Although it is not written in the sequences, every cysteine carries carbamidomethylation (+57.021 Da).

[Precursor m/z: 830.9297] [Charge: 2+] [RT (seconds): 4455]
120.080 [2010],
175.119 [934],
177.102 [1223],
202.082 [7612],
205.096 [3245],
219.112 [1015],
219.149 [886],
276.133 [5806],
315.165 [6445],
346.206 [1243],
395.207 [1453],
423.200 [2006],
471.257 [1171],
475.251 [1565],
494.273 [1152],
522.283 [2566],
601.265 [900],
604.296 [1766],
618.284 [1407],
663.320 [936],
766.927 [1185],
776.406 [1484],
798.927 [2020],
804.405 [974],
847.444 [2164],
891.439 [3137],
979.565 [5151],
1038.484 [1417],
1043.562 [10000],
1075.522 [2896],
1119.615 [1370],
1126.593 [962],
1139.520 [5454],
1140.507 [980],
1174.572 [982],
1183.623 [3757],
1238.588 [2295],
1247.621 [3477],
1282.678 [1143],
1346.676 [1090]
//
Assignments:
- y1, 175.12
- b2, 202.08
- b3, 315.17
- b5, 471.26
- y9^2, 522.28
- b6-17, 601.27
- b6, 618.28
- y5, 663.32
- y6, 776.41
- p-64^2, 798.93
- y7, 847.44
- y9-64, 979.57
- y9, 1043.56
- y10-64, 1126.59
- y11-64, 1183.62
- y11, 1247.62
- y12, 1346.68
Possible identities:
1. SNIVGM(ox)PVALM(ox)LNNR, 99%
PTMs: oxidation on M6 and oxidation on M11; Monoisotopic mass: 1659.8436 Da; Share of listed intensity explained: 54%; Cleavages seen: 9 of 14
Likely interfering peptide: GFAFVTM(ox)STVEEAQK (2+), giving b2 205.10, b3 276.13, y3 346.21, b4 423.20, y4 475.25, y5 604.30, y7 804.41, y8 891.44, y10 1139.52, y11 1238.59

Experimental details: Taxonomy: Marchantia polymorpha. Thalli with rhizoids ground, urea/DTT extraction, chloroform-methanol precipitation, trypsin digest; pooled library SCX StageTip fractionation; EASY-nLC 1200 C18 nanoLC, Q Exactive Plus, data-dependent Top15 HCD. Sample details: run type: fraction series; material: thallus with rhizoids; pooled conditions: Tak-1, Tak-2, Mpfer-1, Mpmri-1; extract: strong cation exchange fractionation; fraction: SCX fraction 5. The protein sample was treated with trypsin for digestion. Measured on Q Exactive Plus (HCD).